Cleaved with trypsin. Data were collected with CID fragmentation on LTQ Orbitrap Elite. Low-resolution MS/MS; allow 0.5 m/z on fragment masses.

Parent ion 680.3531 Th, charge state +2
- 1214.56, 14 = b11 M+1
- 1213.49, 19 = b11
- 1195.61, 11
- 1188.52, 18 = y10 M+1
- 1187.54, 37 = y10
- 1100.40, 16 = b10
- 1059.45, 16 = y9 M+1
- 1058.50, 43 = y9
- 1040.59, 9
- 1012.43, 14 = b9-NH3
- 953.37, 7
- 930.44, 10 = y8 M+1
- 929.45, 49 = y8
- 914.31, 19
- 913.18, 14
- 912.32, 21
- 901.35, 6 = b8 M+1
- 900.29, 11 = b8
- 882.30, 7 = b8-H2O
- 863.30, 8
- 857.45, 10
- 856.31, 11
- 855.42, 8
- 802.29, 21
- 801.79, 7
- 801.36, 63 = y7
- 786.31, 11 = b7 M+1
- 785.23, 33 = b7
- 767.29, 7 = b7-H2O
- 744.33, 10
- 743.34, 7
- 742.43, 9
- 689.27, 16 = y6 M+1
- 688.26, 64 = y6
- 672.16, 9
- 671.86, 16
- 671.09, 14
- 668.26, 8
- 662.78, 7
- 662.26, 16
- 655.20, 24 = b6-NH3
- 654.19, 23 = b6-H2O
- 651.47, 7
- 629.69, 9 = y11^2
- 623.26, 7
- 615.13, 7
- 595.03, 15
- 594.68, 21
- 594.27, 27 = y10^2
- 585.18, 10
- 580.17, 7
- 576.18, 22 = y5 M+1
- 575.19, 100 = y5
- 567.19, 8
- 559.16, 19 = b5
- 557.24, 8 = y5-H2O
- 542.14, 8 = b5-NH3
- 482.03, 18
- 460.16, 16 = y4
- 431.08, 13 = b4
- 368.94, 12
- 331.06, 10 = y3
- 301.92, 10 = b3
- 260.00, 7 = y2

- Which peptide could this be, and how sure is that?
  TAEEQLIDEALK
Probability: 99%
Could also be: nothing close

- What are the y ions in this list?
  y2, y3, y4, y5, y6, y7, y8, y9, y10 and y11.

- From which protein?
  Molecular chaperone SurA (A4U53_10015, A0A179B9Y5, Rhizobium leguminosarum), residues 65 to 76 (other genes whose proteins hold it: 6).